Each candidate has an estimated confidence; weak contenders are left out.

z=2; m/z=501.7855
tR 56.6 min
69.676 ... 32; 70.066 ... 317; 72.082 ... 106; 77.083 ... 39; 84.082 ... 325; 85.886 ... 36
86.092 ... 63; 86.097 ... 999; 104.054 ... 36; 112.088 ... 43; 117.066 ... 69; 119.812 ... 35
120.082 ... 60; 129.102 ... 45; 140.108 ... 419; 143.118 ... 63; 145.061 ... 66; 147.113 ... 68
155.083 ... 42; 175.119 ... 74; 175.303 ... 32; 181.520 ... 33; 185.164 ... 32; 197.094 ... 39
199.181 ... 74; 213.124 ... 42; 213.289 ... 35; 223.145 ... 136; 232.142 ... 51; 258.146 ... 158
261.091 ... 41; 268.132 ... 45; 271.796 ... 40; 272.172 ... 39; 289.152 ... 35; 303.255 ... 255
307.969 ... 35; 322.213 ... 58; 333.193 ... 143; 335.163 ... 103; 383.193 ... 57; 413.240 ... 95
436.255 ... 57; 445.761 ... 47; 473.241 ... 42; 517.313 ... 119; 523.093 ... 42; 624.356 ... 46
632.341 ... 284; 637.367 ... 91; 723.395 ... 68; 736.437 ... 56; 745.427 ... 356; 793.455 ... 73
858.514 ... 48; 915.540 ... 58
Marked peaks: y1+ +K (147.113); y2+ +W (333.193); y3+ +K[+56.0262] (517.313); y4+ +D (632.341); y5+ +L (745.427); y6+ +L (858.514); y7+ +G (915.540); b2+ +SG (145.061); b3+ +L (258.146); y1-H2O+ (129.102); a2+ (117.066); LDK[+56.0262] internal (413.240); immonium K-NH3 (84.082); immonium L/I (86.097)
Proposed peptide: SGLLDK[+56.0262]WK
Assignment confidence: 90%
Also possible: -
Mods: propionylation on K6 | Chemical formula: C47H75N11O13 | Explained intensity: 48% | Protein match: Signal peptidase complex subunit 2 (SPCS2, Q15005) | Residues: 33-40 | Precursor neutral mass: 1001.556 Da | Order not fixed by the main ion series: none

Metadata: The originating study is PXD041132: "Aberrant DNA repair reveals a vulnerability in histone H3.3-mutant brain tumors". Organism(s): Homo sapiens. Sample details: strain: U2OS; material: cells (histone gel bands from total extract). Protease used: trypsin. Instrument: Q Exactive HF, HCD.